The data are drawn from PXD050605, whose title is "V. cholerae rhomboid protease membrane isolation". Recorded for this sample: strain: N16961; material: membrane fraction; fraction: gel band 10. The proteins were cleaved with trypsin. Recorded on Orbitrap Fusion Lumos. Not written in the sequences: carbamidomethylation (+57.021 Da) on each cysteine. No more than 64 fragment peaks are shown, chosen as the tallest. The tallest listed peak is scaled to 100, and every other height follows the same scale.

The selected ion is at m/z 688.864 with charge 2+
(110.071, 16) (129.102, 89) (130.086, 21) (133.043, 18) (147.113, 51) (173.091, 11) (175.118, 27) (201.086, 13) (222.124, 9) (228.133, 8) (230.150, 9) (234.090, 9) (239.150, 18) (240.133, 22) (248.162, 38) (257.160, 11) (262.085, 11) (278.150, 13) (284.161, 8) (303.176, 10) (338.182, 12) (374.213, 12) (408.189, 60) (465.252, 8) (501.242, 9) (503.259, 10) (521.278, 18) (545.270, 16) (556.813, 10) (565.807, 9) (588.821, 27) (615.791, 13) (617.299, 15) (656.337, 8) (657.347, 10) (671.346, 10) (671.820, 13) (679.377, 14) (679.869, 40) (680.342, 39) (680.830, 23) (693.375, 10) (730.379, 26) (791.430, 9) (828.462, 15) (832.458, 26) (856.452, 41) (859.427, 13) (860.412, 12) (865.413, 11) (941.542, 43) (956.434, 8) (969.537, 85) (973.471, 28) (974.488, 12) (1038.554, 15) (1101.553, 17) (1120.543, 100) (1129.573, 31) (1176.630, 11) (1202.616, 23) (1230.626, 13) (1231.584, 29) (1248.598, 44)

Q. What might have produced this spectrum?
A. AETSRPTLICTK, 99%

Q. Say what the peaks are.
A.
ion	m/z
y1-H2O	129.102
b9	969.537
y3	408.189
y1	147.113
a9	941.542
b8	856.452
precursor-H2O++	679.869
precursor-NH3++	680.342
y2	248.162
b10	1129.573
y10++	588.821
y7	832.458
a11	1202.616
y1-NH3	130.086
Imm-C(cam)	133.043
y4	521.278
b5	545.270
a8	828.462
b2	201.086
b11	1230.626
a2	173.091
y10	1176.630
y4-H2O	503.259
y2-H2O	230.150

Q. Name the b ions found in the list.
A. b2, b5, b8, b9, b10 and b11.

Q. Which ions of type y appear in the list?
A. y1, y2, y3, y4, y7 and y10.